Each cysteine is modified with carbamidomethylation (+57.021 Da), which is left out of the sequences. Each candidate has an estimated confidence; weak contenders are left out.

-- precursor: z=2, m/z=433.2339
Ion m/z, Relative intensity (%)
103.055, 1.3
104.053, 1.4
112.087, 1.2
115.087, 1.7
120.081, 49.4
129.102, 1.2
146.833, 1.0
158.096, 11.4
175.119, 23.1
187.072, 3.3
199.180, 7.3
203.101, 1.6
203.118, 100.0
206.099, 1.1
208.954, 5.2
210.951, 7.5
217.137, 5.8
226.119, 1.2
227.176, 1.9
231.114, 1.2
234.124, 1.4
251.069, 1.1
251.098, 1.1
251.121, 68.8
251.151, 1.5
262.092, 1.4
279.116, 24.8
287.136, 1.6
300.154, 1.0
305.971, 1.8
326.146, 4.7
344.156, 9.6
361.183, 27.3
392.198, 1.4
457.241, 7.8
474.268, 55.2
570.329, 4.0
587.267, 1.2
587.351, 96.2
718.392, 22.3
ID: FMIIGER (99%)
Modified residues: none
Error: +0.6 ppm
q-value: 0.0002
Protein: Bifunctional carbon monoxide dehydrogenase/acetyl-CoA synthase, methyltransferase subunit (CD630_07270, Q189S6)
Location: 4-10
Species: Clostridioides difficile
Neutral mass: 864.453 Da
Assignments:
175.12 → y1 +R
361.18 → y3 +GE
474.27 → y4 +I
587.35 → y5 +I
718.39 → y6 +M
279.12 → b2 +FM
392.20 → b3 +I
287.14 → y2-NH3
344.16 → y3-NH3
457.24 → y4-NH3
570.33 → y5-NH3
251.12 → a2
187.07 → int GE
199.18 → int II-CO
227.18 → int II
300.15 → int IGE
104.05 → immonium M
112.09 → immonium R-NH3
120.08 → immonium F

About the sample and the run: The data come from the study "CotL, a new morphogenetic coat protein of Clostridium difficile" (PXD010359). Organism of origin: Clostridioides difficile 630. Conditions of this sample: strain: 630; material: spores; extract: total spore proteins, urea 8 M. Digestion protease: trypsin. Fragmentation by HCD; spectra measured on Q Exactive HF.